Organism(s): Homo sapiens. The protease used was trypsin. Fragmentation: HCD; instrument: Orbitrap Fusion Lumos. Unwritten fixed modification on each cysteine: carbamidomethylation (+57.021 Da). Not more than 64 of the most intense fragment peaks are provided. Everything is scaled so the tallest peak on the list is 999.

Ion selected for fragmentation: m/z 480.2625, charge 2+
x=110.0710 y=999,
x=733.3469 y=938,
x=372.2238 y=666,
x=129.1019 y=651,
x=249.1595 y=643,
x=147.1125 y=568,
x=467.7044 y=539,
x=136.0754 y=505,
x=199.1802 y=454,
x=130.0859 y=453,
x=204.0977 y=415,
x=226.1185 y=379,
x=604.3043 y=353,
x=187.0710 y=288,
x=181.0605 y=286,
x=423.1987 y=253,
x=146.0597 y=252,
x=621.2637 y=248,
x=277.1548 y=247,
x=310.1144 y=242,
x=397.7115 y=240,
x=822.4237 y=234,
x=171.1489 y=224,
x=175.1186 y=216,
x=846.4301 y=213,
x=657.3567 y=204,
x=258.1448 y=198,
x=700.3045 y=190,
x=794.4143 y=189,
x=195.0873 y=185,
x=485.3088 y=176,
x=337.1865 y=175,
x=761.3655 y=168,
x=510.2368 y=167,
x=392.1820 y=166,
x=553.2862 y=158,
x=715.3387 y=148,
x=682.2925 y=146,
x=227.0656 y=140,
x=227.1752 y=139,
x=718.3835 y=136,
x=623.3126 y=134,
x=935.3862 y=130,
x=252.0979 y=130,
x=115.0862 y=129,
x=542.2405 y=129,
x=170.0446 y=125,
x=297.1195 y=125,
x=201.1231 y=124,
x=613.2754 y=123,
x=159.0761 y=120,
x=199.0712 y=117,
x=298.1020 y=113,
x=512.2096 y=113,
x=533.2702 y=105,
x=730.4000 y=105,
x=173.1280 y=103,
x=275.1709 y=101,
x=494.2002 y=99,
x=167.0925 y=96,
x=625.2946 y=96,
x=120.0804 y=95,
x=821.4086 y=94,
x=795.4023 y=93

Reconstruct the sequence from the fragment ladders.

Precursor (2+) at m/z 480.2625: neutral mass 958.510 Da.

y-ion ladder, read starting at the C-terminus, from H2O plus a proton (19.018):
y1 175.1186: +156.1008 = R
y 533.2702: +358.1516 = an unassigned stretch
y 604.3043: +71.0341 = A
y 733.3469: +129.0426 = E
y 846.4301: +113.0832 = L/I
Taking the last y ion from MH+ leaves 113.09 = L/I

Partial sequence: LLEA<358.1516>R. L is written for L/I.

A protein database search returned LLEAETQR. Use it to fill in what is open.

Gap 358.1516 -> ETQ (358.149)
The peptide's calculated mass is 958.508 Da.

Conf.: 99%
Interpreted peaks: 175.1186 y1 | 199.1802 a2 | 227.1752 b2 | 533.2702 y4 | 604.3043 y5 | 715.3387 y6-18 | 733.3469 y6 | 846.4301 y7
Another precursor seems to contribute: QDAQSLHGDIPQK [z=3] - 147.1125 y1 | 275.1709 y2 | 372.2238 y3 | 485.3088 y4 | 657.3567 y6 | 794.4143 y7